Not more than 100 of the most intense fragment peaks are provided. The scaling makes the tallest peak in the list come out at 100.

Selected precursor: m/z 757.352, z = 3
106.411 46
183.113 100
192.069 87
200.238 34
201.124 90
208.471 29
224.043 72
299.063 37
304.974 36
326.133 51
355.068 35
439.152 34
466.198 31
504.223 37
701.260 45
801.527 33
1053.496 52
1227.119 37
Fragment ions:
m/z 1053.50: y8
m/z 326.13: b3-H2O
m/z 201.12: a2
Peptide matches:
* EVDANYFQHIPYLEQEM[+15.9949]K | 0.60

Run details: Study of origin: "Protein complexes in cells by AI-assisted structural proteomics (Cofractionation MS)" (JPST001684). The sample was obtained from Bacillus subtilis subsp. subtilis str. 168. Conditions of this sample: strain: 168. Cleavage enzyme: trypsin. The instrument in this experiment was Q Exactive.